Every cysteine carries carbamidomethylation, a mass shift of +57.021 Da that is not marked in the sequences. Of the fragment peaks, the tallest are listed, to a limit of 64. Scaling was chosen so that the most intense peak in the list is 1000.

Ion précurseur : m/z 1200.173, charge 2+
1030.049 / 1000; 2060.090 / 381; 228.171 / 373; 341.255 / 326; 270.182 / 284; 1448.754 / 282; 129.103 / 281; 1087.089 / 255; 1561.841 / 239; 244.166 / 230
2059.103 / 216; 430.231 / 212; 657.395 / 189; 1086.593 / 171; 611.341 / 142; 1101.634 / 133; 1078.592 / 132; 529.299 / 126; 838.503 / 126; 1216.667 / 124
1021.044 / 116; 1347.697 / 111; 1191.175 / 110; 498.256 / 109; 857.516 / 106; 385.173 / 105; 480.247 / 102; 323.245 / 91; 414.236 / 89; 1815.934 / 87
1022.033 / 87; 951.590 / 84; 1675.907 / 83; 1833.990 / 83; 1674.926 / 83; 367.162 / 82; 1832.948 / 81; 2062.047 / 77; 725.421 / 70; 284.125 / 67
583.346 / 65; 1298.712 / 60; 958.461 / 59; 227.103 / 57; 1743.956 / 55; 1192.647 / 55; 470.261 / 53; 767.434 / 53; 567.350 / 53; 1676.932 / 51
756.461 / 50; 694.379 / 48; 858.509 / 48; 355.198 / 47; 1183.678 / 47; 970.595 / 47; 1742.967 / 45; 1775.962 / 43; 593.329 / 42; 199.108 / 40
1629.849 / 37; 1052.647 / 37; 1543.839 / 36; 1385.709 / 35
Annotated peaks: {"244.17": "y2 +PK", "430.23": "y4 +GE", "529.30": "y5 +V", "657.40": "y6 +K", "756.46": "y7 +V", "857.52": "y8 +T", "970.60": "y9 +L", "1101.63": "y10 +M", "1216.67": "y11 +D", "1347.70": "y12 +M", "1448.75": "y13 +T", "1561.84": "y14 +L", "1674.93": "y15 +I", "1775.96": "y16 +T", "2059.10": "y19 +PEG", "1030.05": "y19++", "1086.59": "y20++ +I", "228.17": "b2 +VK", "341.26": "b3 +I", "567.35": "b5 +PE", "725.42": "b7 +GT", "838.50": "b8 +I", "951.59": "b9 +L", "1052.65": "b10 +T", "1183.68": "b11 +M", "1298.71": "b12 +D", "1742.97": "b16", "1078.59": "b20++", "129.10": "y1-H2O", "355.20": "y3-H2O", "1543.84": "y14-H2O", "1021.04": "y19-H2O++", "323.25": "b3-H2O", "583.35": "b11-H2O++", "1191.18": "precursor-H2O++", "199.11": "int. PE-CO", "227.10": "int. PE", "284.13": "int. PEG", "385.17": "int. PEGT", "414.24": "int. KVGE", "498.26": "int. PEGTI", "611.34": "int. PEGTIL", "1087.09": "y20++ isotope", "1743.96": "b16 isotope", "2060.09": "y19 isotope"}
Match: VKIPEGTILTMDMLTVKVGEPK
ID confidence: near certain
Theoretical neutral mass: 2398.3215 Da
Intensity explained: 82%
Taxon: Homo sapiens
Order not fixed by the main ion series: V1-K2, P4-E5, G19-E20, P21-K22

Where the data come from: The biological material was derived from Homo sapiens. Enzyme: trypsin. Acquired with HCD fragmentation.